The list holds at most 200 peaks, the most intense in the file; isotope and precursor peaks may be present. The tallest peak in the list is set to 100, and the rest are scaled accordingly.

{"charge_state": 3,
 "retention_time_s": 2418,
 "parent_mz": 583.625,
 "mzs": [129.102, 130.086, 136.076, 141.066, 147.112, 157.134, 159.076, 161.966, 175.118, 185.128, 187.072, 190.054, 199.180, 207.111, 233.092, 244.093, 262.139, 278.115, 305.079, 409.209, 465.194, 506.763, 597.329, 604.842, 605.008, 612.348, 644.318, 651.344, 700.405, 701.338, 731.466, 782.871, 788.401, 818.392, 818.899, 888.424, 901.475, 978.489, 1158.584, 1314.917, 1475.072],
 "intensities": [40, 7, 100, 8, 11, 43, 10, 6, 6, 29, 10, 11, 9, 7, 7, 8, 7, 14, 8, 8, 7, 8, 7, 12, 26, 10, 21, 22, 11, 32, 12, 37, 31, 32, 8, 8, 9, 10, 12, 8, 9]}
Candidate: LAYNEEQIHK[GG]FDK - 99%
Molecular formula: C78H117N21O25
Calculated mass: 1747.8529 Da
Backbone bonds with an ion: 10 of 12
From protein: Serine/threonine-protein kinase TBK1 (Tbk1, Q9WUN2)
Protein positions: 575-587
Order not fixed by the main ion series: E6-I8
Peaks accounted for:
y1-H2O 129.102
y1-NH3 130.086
imm(Y) 136.076
y1 147.112
a2 157.134
b2 185.128
NE internal 244.093
y2 262.139
YN internal 278.115
y3 409.209
y7-NH3^2 506.763
y9^2 644.318
y4 651.344
y10^2 701.338
y11^2 782.871
y5 788.401
y12^2 818.392
y12^2 M+1 818.899
y8 1158.584

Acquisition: Taxonomy: Mus musculus. The sample: material: macrophages; treatment: interleukin-4; extract: K-ε-GG ubiquitin remnant peptide enrichment. The protease used was trypsin. MS2 spectra: HCD, acquired on Q Exactive.